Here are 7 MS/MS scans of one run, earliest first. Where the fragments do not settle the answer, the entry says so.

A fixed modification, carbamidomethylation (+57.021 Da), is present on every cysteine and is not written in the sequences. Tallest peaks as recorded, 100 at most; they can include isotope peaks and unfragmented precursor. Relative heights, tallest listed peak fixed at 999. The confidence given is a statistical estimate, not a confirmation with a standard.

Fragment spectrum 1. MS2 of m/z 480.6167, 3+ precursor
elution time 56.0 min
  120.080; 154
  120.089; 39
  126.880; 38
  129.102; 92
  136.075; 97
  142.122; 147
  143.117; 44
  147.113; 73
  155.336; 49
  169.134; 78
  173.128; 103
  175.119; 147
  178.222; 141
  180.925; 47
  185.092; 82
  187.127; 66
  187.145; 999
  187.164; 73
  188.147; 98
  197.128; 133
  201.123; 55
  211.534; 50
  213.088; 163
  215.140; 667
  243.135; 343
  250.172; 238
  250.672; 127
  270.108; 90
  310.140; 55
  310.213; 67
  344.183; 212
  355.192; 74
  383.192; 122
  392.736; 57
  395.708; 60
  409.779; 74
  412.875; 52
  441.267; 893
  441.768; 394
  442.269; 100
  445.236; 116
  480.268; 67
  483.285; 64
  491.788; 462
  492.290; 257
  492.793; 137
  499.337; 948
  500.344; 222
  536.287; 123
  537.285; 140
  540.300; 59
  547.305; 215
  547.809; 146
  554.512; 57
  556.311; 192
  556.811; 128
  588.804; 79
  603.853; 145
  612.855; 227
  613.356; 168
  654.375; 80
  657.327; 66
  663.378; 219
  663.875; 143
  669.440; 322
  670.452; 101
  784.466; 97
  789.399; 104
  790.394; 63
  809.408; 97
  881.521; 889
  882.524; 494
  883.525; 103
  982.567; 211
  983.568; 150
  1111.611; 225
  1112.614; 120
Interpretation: ITLEDVISHRKK as its M+1 isotope 0.60
Ions assigned: {"147.113": "y1", "982.567": "y8", "491.788": "y8^2+", "1111.611": "y9", "556.311": "y9^2+", "612.855": "y10^2+", "663.378": "y11^2+", "215.140": "b2", "129.102": "y1-H2O", "483.285": "y8-NH3^2+", "547.305": "y9-H2O^2+", "603.853": "y10-H2O^2+", "654.375": "y11-H2O^2+", "197.128": "b2-H2O", "310.213": "b3-H2O", "187.145": "a2", "188.147": "a2 iso1", "492.290": "y8^2+ iso1", "492.793": "y8^2+ iso2", "547.809": "y9-H2O^2+ iso1", "556.811": "y9^2+ iso1", "613.356": "y10^2+ iso1", "663.875": "y11^2+ iso1", "983.568": "y8 iso1", "1112.614": "y9 iso1"}

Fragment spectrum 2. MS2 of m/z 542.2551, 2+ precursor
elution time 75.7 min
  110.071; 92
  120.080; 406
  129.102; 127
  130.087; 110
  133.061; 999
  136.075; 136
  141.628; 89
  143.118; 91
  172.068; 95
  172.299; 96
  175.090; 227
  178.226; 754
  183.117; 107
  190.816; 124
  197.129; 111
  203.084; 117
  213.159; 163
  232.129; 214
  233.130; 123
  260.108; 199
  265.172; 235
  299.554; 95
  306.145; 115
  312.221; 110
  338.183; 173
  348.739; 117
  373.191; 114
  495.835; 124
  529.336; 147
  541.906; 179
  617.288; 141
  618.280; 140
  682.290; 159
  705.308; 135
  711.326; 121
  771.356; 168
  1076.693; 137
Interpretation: AMGIMNSFVN 0.99
Peptide ends: one end was not made by the enzyme
Ions assigned: {"133.061": "y1", "232.129": "y2", "711.326": "y6", "203.084": "b2", "260.108": "b3", "373.191": "b4", "618.280": "b6", "705.308": "b7", "175.090": "a2", "120.080": "F immonium"}

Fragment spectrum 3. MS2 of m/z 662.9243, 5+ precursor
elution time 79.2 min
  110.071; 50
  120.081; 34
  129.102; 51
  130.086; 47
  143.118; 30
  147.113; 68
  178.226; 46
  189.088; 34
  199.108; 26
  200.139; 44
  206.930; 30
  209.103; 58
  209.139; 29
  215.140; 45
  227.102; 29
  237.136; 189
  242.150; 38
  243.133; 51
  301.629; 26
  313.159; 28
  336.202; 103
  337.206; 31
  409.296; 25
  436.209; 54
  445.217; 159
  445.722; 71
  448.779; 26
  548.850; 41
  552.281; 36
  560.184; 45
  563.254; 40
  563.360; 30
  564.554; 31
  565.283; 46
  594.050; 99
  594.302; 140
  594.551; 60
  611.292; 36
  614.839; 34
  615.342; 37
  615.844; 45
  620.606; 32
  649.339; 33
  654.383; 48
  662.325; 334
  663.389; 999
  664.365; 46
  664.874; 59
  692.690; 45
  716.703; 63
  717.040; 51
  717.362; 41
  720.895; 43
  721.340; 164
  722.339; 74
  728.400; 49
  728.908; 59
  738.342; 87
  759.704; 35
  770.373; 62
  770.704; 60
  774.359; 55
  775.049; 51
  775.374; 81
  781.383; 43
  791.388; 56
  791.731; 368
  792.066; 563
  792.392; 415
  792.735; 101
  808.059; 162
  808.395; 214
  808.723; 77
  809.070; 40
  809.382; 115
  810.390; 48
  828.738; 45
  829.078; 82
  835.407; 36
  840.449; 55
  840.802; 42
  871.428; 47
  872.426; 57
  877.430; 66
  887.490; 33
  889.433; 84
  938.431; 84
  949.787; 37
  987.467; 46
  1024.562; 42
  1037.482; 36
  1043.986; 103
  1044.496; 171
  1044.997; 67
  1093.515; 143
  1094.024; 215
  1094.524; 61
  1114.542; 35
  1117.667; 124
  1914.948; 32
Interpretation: unidentified

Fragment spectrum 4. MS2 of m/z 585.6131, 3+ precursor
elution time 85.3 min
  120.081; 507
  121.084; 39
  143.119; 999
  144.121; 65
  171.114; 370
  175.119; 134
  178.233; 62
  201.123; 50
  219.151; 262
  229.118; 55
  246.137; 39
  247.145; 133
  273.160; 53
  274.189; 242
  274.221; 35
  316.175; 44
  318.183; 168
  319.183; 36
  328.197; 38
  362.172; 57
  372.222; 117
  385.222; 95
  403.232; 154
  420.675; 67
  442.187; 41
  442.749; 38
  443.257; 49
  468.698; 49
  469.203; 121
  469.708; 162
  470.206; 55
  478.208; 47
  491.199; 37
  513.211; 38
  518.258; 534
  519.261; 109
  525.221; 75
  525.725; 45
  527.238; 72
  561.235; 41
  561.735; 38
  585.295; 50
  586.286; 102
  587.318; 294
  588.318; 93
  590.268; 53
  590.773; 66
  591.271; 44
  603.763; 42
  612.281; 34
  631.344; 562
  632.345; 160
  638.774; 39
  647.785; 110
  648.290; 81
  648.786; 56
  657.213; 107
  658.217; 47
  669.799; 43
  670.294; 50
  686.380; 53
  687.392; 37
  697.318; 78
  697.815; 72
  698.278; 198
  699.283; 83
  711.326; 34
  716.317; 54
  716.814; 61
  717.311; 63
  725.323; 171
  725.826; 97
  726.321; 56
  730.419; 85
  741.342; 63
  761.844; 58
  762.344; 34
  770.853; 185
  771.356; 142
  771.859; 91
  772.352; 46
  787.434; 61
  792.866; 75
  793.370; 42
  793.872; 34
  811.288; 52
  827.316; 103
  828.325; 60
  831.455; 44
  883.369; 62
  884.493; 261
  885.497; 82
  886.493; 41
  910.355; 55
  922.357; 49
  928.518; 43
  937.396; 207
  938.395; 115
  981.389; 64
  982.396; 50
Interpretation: AVFVDLEPTVIDEVR and an iron(III) ion in place of three protons (+52.911 Da), position not fixed by the fragments 0.90
Ions assigned: {"175.119": "y1", "274.189": "y2", "403.232": "y3", "518.258": "y4", "631.344": "y5", "316.175": "y5^2+", "730.419": "y6", "831.455": "y7", "928.518": "y8", "612.281": "y10^2+", "669.799": "y11^2+", "792.866": "y13^2+", "171.114": "b2", "318.183": "b3", "827.316": "b7", "385.222": "y3-H2O", "603.763": "y10-NH3^2+", "143.119": "a2", "201.123": "int TV", "219.151": "int VF-CO", "229.118": "int DL", "247.145": "int VF", "362.172": "int FVD", "120.081": "F immonium", "121.084": "F immonium iso1", "144.121": "a2 iso1", "319.183": "b3 iso1", "519.261": "y4 iso1", "632.345": "y5 iso1", "670.294": "y11^2+ iso1", "793.370": "y13^2+ iso1", "793.872": "y13^2+ iso2", "828.325": "b7 iso1"}

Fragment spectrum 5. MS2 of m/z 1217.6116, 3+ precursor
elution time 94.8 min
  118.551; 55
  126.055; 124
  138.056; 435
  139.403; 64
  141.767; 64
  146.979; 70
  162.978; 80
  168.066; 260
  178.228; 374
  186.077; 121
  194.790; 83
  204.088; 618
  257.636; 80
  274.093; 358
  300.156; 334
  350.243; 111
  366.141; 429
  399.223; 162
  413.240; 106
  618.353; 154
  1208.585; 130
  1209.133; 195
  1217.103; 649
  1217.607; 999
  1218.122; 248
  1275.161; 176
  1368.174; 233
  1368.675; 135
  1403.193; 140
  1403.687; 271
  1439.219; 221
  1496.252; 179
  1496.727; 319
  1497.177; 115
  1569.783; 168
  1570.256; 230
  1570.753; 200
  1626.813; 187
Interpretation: VAEVLFDAADANAIEEVN[Deamidated]LAYENVKEVDGLDVSK 0.20; or VAEVLFDAADANAIEEVNLAYEN[Deamidated]VKEVDGLDVSK 0.20; or VAEVLFDAADAN[Deamidated]AIEEVNLAYENVKEVDGLDVSK 0.15
Ions assigned (top candidate): {"618.353": "y6", "1275.161": "y23^2+", "1368.174": "y25^2+", "1403.687": "y26^2+", "1439.219": "y27^2+", "1496.727": "y28^2+", "1570.256": "y29^2+", "1626.813": "y30^2+", "300.156": "b3", "399.223": "b4", "1209.133": "y22-H2O^2+", "1217.607": "prec^3+", "413.240": "int AEVL", "1368.675": "y25^2+ iso1", "1570.753": "y29^2+ iso1"}

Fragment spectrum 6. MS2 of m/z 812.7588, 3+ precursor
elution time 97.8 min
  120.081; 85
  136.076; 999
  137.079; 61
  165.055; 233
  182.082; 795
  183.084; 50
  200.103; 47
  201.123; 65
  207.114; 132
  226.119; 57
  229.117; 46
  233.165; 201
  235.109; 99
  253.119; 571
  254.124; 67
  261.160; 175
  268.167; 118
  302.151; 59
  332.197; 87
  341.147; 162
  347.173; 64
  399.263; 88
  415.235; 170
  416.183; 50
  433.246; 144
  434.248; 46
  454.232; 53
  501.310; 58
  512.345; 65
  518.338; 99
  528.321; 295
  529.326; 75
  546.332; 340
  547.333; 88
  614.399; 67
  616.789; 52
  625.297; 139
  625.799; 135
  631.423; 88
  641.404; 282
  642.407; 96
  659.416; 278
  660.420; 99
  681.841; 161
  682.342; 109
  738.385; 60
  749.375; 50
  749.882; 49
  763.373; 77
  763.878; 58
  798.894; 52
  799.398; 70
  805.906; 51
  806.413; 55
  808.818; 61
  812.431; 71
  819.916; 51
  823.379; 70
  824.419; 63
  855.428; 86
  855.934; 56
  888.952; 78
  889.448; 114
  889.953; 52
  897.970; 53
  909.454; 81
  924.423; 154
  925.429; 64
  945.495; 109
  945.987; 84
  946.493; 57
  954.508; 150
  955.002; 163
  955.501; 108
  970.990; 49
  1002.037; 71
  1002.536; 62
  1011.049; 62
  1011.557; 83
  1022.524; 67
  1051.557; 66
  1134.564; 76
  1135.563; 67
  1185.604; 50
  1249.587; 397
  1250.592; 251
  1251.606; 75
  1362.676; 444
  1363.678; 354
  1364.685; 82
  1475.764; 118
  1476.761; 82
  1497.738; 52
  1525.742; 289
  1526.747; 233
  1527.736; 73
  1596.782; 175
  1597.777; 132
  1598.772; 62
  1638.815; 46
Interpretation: LFATLLPQDPTFHTPLDLYAY 0.99
Source protein: Galectin-3-binding protein (Lgals3bp, Q07797)
Protein's organism: Mus musculus
Peptide ends: one end was not made by the enzyme
Ions assigned: {"182.082": "y1", "253.119": "y2", "416.183": "y3", "261.160": "b2", "332.197": "b3", "433.246": "b4", "546.332": "b5", "659.416": "b6", "954.508": "b17^2+", "1011.049": "b18^2+", "235.109": "y2-H2O", "415.235": "b4-H2O", "528.321": "b5-H2O", "641.404": "b6-H2O", "945.495": "b17-H2O^2+", "1002.037": "b18-H2O^2+", "233.165": "a2", "518.338": "a5", "631.423": "a6", "201.123": "int LD-CO", "226.119": "int PQ", "229.117": "int LD", "341.147": "int PQD", "399.263": "int ATLL", "454.232": "int LPQD", "120.081": "F immonium", "136.076": "Y immonium", "137.079": "Y immonium iso1", "183.084": "y1 iso1", "254.124": "y2 iso1", "434.248": "b4 iso1", "529.326": "b5-H2O iso1", "547.333": "b5 iso1", "642.407": "b6-H2O iso1", "660.420": "b6 iso1", "955.002": "b17^2+ iso1", "955.501": "b17^2+ iso2", "1002.536": "b18-H2O^2+ iso1", "1011.557": "b18^2+ iso1"}

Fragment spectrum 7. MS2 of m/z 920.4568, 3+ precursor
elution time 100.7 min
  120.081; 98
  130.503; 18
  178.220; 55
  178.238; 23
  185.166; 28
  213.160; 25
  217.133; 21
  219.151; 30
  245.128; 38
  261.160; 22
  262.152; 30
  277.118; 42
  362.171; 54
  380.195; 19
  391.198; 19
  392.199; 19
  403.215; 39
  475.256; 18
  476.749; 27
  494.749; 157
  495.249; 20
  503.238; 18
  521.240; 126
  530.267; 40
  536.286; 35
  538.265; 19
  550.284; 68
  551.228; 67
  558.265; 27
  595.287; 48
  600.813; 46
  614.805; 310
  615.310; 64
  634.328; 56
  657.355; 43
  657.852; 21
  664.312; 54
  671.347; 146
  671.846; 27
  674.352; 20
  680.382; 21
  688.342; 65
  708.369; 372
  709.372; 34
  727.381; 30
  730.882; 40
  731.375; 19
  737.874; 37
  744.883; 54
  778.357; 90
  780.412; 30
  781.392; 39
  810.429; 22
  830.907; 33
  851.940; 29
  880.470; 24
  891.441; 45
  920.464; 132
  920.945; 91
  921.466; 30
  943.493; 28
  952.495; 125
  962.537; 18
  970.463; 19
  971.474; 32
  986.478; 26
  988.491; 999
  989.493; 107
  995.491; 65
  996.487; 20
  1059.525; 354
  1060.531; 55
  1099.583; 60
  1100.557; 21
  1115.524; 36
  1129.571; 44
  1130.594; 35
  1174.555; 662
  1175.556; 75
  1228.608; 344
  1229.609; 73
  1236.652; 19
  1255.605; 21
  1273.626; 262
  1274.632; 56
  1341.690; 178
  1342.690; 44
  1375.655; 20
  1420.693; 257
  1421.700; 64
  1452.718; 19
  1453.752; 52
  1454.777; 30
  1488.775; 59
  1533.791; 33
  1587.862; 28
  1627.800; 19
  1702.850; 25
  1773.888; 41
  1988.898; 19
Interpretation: AHEGARPM[Oxidation]RAIFLADGNVFTTGFSR, carrying a sodium ion in place of a proton (+21.982 Da) at an undetermined site 0.40
Ions assigned: {"262.152": "y2", "1115.524": "b10", "558.265": "b10^2+", "1228.608": "b11", "614.805": "b11^2+", "688.342": "b12^2+", "1488.775": "b13", "744.883": "b13^2+", "780.412": "b14^2+", "245.128": "y2-NH3", "362.171": "b7-H2O^2+", "920.464": "prec^3+", "120.081": "F immonium", "615.310": "b11^2+ iso1", "1229.609": "b11 iso1"}

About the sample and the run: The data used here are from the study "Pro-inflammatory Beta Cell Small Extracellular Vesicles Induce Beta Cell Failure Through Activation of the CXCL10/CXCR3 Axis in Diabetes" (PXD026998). Taxonomy: Mus musculus. Experimental condition: strain: MIN6; material: small extracellular vesicles from beta cells. Protein digestion was performed with trypsin. Acquisition details: instrument Orbitrap Fusion Lumos, fragmentation HCD.